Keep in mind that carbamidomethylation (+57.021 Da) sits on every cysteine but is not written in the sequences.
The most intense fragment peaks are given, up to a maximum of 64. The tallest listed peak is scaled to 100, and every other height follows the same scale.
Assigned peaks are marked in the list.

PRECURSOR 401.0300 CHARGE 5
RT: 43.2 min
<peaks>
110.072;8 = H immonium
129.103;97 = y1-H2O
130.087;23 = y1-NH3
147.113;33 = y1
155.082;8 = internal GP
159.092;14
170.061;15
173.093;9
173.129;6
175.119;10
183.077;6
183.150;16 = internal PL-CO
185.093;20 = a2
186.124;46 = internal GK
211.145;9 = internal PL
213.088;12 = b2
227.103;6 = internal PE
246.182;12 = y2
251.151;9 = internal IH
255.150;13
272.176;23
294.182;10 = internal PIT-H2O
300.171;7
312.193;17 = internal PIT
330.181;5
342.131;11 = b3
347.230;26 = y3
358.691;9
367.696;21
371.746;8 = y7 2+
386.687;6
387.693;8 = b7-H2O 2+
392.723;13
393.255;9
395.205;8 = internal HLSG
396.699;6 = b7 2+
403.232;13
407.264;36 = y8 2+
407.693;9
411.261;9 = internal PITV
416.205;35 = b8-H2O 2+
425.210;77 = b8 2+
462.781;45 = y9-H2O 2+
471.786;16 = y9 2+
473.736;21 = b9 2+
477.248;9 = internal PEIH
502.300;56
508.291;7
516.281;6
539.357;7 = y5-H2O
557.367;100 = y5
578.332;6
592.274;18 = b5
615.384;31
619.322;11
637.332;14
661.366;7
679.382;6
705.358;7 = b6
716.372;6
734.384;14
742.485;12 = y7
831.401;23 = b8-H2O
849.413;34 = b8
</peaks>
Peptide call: DPEIHLSGPLEAGKPITVK (prob. 0.90)
Modifications: none
Calculated mass: 2000.0942 Da
Mass error: +9.7 ppm
Explained intensity: 70%
Species: Homo sapiens
Precursor neutral mass: 2000.114 Da

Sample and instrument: Source organism: Homo sapiens. The proteins had been digested by trypsin. Note that fragmentation was by HCD.